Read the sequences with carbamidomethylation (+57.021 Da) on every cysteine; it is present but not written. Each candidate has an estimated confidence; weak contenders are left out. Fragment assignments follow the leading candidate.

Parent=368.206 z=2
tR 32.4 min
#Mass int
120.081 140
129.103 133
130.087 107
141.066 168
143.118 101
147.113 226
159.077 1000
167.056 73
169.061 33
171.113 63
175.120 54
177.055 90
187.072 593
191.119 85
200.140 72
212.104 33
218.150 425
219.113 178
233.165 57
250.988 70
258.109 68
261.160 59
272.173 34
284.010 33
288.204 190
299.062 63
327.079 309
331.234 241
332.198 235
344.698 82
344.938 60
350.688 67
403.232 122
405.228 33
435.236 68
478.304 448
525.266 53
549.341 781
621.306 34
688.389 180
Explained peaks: y1 (147.113); y2 (218.150); y3 (331.234); y4 (478.304); y5 (549.341); b2 (187.072); b3 (258.109); y1-H2O (129.103); y1-NH3 (130.087); y2-H2O (200.140); b2-H2O (169.061); a2 (159.077); int AF-CO (191.119); int AF (219.113); int FL-CO (233.165); int FL (261.160); int AFL (332.198); int AAFL (403.232); imm F (120.081)
First choice: DAAFLAK
Confidence: 60%
Other contenders: N[Deamidated]AAFLAK (20%)
Another sequence also explains some of the peaks.
Neutral mass: 734.397 Da

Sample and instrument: The sample under study is from Homo sapiens. The digestion used trypsin. Fragment ions were generated by HCD.